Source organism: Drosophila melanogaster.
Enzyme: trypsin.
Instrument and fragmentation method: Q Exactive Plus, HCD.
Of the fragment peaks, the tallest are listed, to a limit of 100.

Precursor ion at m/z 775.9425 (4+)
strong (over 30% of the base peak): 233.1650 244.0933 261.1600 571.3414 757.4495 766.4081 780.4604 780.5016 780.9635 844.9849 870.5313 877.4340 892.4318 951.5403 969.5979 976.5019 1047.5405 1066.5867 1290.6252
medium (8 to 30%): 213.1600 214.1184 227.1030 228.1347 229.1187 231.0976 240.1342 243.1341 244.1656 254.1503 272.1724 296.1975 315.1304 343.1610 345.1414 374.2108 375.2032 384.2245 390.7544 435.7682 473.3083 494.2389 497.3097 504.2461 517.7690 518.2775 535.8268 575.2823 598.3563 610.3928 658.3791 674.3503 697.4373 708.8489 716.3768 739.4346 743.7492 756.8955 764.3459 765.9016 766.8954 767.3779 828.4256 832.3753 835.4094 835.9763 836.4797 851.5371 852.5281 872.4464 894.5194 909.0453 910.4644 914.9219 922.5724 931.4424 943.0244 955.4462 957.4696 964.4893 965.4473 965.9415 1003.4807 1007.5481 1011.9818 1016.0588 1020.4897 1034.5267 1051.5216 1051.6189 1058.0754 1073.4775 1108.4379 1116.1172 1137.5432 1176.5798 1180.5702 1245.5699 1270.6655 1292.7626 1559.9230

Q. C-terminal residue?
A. Lysine [K].

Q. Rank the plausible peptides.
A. KIVETSVIVTENVEPAVQLEAAPPLPTKK
Conf.: very high, 99%

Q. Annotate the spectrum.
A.
240.1342: int. AAP
343.1610: int. ENV
345.1414: int. TEN
390.7544: y7(2+)
435.7682: b8(2+)
473.3083: y4
535.8268: b10(2+)
571.3414: b5
658.3791: b6
739.4346: b7-H2O
757.4495: b7
780.4604: y15(2+)
780.5016: y7
780.9635: y15(2+) iso1
835.9763: y16-H2O(2+)
836.4797: y16-NH3(2+)
844.9849: y16(2+)
851.5371: y8
852.5281: b8-H2O
870.5313: b8
894.5194: y17(2+)
922.5724: y9
943.0244: y18-NH3(2+)
951.5403: y18(2+)
969.5979: b9
1007.5481: y19-NH3(2+)
1016.0588: y19(2+)
1051.6189: y10
1058.0754: y20-NH3(2+)
1066.5867: y20(2+)
1116.1172: y21(2+)
1292.7626: y12
1559.9230: y15
Likely also present: VVNALITTVGPELQGGGGAVATM(+15.99)R (3+, m/z 776.42): b4 384.2245, y4 494.2389, b5 497.3097, b6 610.3928, y9 835.4094, y10 892.4318, y11 1020.4897